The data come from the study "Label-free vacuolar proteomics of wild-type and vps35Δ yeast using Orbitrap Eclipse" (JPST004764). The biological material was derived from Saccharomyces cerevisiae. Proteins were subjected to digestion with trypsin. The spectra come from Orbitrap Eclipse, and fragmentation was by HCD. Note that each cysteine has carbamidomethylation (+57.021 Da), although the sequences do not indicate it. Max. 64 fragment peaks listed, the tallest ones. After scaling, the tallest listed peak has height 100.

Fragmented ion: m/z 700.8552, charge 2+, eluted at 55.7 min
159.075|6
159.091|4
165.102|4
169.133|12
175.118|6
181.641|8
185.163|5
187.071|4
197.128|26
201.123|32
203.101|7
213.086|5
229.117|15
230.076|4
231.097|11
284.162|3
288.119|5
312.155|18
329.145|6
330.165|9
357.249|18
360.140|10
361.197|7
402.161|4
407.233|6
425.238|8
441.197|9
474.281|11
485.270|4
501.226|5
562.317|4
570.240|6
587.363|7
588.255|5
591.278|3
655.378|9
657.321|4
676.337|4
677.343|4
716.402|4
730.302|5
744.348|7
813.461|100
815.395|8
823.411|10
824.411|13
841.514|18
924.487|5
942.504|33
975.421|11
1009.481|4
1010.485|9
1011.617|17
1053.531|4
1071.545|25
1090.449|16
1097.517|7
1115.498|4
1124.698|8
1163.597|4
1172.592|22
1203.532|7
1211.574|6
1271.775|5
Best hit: DLTEEPEILWR
Assignment confidence: 99%
Monoisotopic mass: 1399.6983 Da | Share of listed intensity explained: 53% | Bonds covered: 9 of 10 | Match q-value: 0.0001 | Source protein: Inner nuclear membrane protein SRC1 (SRC1, Q03707) | Protein positions: 629-639 | Species: Saccharomyces cerevisiae | Measured neutral mass: 1399.696 Da | Order not shown by the fragments: D1-L2
Fragment ions: 159.09 -> W immonium, 175.12 -> y1, 201.12 -> a2, 203.10 -> int TE-CO, 213.09 -> int TE-H2O, 229.12 -> b2, 231.10 -> int TE, 312.16 -> b3-H2O, 330.17 -> b3, 360.14 -> int TEE, 361.20 -> y2, 407.23 -> y6(2+), 441.20 -> b4-H2O, 474.28 -> y3, 570.24 -> b5-H2O, 587.36 -> y4, 716.40 -> y5, 813.46 -> y6, 924.49 -> y7-H2O, 942.50 -> y7, 1053.53 -> y8-H2O, 1071.55 -> y8, 1172.59 -> y9